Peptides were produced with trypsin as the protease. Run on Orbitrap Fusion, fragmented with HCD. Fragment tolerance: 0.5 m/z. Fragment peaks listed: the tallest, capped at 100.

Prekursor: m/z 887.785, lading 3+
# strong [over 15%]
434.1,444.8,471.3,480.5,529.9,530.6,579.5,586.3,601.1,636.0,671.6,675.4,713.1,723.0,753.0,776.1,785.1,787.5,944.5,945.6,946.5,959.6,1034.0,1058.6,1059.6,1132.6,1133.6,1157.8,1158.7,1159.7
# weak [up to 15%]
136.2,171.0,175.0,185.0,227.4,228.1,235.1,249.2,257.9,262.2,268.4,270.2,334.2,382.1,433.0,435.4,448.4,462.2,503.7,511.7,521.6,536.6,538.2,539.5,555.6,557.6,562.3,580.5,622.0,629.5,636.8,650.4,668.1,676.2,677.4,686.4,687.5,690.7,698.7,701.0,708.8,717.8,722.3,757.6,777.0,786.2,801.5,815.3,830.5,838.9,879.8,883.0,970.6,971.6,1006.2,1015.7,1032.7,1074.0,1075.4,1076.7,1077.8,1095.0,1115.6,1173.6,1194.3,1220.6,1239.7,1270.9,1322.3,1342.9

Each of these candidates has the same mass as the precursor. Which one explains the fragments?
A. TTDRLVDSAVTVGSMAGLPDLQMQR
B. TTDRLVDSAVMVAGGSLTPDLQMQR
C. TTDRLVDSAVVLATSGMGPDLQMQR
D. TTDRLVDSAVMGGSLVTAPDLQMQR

C.

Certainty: high, 99%
Peak identities: {"579.5": "b11 2+", "944.5": "y8", "1058.6": "b10", "945.6": "y8 iso1", "1157.8": "b11", "636.0": "b12 2+", "1059.6": "b10 iso1", "671.6": "b13 2+", "480.5": "b9 2+", "529.9": "b10 2+", "713.1": "b14-H2O 2+", "785.1": "b16-H2O 2+", "1158.7": "b11 iso1", "1132.6": "y10", "753.0": "y14 2+", "675.4": "y5", "959.6": "b9", "801.5": "b7", "562.3": "y4", "686.4": "b6", "1270.9": "b12"}